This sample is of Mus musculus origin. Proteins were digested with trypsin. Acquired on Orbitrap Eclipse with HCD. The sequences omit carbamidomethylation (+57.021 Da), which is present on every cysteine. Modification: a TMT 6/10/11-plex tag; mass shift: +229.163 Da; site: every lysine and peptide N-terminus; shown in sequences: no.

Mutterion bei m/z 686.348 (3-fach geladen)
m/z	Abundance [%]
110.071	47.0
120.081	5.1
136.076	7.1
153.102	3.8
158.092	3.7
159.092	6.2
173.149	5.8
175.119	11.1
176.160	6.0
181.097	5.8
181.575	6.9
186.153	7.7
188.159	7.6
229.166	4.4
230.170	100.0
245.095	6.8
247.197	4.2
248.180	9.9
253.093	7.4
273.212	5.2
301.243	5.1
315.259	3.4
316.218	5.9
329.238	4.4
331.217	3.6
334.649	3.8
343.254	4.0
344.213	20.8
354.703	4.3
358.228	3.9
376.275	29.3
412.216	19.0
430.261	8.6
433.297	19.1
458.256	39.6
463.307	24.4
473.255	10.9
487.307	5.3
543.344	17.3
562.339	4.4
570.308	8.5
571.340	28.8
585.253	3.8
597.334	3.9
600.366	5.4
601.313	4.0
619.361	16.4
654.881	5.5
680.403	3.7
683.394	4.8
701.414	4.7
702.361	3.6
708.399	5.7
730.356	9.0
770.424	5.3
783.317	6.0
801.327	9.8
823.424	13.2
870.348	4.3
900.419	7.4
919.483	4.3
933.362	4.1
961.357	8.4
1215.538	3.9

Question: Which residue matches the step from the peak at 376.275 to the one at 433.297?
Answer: The gap equals 57.022 and corresponds to glycine (G), which has a residue mass of 57.021.

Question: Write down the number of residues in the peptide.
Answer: Its length is 15 residues.

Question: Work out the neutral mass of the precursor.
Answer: Neutral mass: 2056.022 Da; formula: (m/z − 1.00728) × 3.

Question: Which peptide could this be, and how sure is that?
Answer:
1) NNLHDPM[+15.9949]AGGWGEGK | 0.99

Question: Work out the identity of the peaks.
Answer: 376.275 is y1; 433.297 is y2; 562.339 is y3; 619.361 is y4; 919.483 is y7; 344.213 is b1; 458.256 is b2; 571.340 is b3; 708.399 is b4; 354.703 is b4(2+); 823.424 is b5; 412.216 is b5(2+); 316.218 is a1; 430.261 is a2; 543.344 is a3; 680.403 is a4; 245.095 is internal-PM[+15.9949]; 253.093 is internal-HD; 110.071 is Imm-H; 159.092 is Imm-W; 230.170 is tag ion

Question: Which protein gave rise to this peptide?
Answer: Amyloid beta precursor protein binding family B member 1 (Apbb1, Q9QXJ1), residues 406 to 420.

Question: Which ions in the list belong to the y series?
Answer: y1, y2, y3, y4 and y7.

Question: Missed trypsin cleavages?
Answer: There are none.

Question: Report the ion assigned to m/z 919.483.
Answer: You are looking at y7 at m/z 919.483, which corresponds to the last 7 residues (GGWGEGK), charge 1+.